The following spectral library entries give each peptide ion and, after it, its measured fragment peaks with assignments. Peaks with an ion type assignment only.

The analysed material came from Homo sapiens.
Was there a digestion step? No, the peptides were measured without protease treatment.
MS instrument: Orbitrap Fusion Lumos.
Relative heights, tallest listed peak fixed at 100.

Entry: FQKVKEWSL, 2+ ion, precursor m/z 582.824
(1164.637 100) = p+
(1033.539 13) = b8+
(1017.574 5) = y8+
(1000.549 11) = y8-NH3+
(946.512 15) = b7+
(918.515 5) = a7+
(889.510 47) = y7+
(871.502 2) = y7-H2O+
(761.418 12) = y6+
(742.424 2) = b6-H2O+
(662.348 9) = y5+
(574.309 2) = p-NH3++
(573.817 2) = p-H2O++
(503.299 5) = b4+
(500.285 4) = y8-H2O++
(276.133 16) = b2+
(259.107 6) = b2-NH3+
(248.139 2) = a2+
(219.133 6) = y2+
(159.092 2) = Imm-W
(132.102 2) = y1+
(120.081 18) = Imm-F
Match probability: 99%

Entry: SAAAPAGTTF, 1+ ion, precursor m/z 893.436
(664.329 12) = y7+
(593.292 100) = y6+
(575.282 29) = y6-H2O+
(469.240 7) = b6+
(451.230 6) = b6-H2O+
(428.214 19) = int PAGTT
(407.192 14) = y4-H2O+
(398.202 13) = b5+
(380.192 7) = b5-H2O+
(327.165 48) = int PAGT
(301.150 13) = b4+
(267.133 15) = y2+
(240.134 7) = int AAP
(230.113 48) = b3+
(226.118 29) = int PAG
(159.076 15) = b2+
Match probability: 99%

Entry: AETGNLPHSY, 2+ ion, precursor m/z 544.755
(999.453 7) = y9-H2O+
(888.421 100) = y8+
(871.400 9) = y8-NH3+
(870.411 14) = y8-H2O+
(802.384 5) = b8-H2O+
(787.373 34) = y7+
(770.348 6) = y7-NH3+
(730.352 13) = y6+
(713.327 2) = y6-NH3+
(616.309 14) = y5+
(586.283 3) = b6+
(568.272 3) = b6-H2O+
(503.224 60) = y4+
(485.214 14) = y4-H2O+
(456.171 5) = b5-NH3+
(406.172 10) = y3+
(386.203 2) = int TGNL
(322.150 2) = int PHS
(302.134 4) = b3+
(273.119 5) = int TGN
(269.113 5) = y2+
(235.119 14) = int PH
(201.087 34) = b2+
(173.092 36) = a2+
(159.076 3) = int TG
Match probability: 99%

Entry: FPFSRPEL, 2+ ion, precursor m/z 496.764
(992.516 16) = p+
(845.450 100) = y7+
(827.439 2) = y7-H2O+
(748.397 42) = y6+
(601.329 19) = y5+
(245.128 6) = b2+
(217.133 11) = a2+
(120.081 13) = Imm-F
Match probability: 99%